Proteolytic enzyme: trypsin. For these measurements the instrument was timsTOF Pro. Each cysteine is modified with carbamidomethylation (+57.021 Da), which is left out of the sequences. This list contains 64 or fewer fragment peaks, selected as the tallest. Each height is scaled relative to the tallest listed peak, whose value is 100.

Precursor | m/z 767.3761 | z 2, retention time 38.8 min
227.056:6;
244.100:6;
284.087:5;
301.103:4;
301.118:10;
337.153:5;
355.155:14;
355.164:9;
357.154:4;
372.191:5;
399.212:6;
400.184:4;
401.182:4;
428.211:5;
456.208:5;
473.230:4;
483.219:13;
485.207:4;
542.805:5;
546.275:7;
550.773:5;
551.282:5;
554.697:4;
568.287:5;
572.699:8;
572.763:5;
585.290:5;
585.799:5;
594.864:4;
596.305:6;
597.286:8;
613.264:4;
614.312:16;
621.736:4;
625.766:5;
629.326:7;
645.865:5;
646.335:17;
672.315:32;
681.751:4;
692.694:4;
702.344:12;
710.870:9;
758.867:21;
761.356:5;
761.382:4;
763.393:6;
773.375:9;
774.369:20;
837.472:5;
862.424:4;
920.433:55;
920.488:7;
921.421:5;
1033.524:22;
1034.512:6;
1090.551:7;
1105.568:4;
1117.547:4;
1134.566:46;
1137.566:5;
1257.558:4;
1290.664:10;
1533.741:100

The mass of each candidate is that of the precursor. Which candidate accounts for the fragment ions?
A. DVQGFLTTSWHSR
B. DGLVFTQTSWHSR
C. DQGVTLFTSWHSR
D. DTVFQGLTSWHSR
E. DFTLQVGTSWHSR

C fits best.

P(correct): 0.99
Labelled peaks: 284.087: b3-NH3, 301.118: b3, 372.191: a4, 399.212: y3, 400.184: b4, 483.219: b5-H2O, 585.290: y4, 596.305: b6-H2O, 597.286: b6-NH3, 614.312: b6, 672.315: y5, 758.867: parent-NH3²⁺, 761.382: b7, 773.375: y6, 862.424: b8, 920.433: y7, 1033.524: y8, 1117.547: b10-H2O, 1134.566: y9, 1290.664: y11, 1533.741: parent